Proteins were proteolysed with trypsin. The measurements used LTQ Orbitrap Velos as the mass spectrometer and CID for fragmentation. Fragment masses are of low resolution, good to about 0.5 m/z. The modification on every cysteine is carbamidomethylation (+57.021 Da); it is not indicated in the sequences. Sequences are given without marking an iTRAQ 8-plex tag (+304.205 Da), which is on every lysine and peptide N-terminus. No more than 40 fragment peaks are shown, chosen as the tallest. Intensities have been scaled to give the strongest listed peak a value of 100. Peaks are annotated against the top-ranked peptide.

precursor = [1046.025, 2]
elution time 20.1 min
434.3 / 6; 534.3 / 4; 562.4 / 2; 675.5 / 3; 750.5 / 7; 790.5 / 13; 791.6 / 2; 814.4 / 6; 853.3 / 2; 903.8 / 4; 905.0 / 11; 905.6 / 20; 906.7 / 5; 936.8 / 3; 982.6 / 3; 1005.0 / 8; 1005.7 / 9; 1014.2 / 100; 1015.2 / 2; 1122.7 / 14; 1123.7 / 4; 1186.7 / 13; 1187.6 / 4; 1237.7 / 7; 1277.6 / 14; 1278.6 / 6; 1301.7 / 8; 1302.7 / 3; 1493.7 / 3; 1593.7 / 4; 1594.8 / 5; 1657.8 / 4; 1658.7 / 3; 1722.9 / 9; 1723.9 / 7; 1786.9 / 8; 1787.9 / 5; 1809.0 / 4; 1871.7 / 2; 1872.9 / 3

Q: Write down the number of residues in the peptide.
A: 13 residues.

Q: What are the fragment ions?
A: 814.4 is y4, 1186.7 is y7, 1301.7 is y8, 1657.8 is y12, 562.4 is b3, 675.5 is b4, 790.5 is b5, 905.6 is b6, 1277.6 is b9, 1493.7 is b11, 791.6 is b5 M+1, 906.7 is b6 M+1, 1187.6 is y7 M+1, 1278.6 is b9 M+1, 1302.7 is y8 M+1, 1658.7 is y12 M+1

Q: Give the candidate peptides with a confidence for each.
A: {"EGALDDTRDSEM[Oxidation]K": "almost certain, 99%"}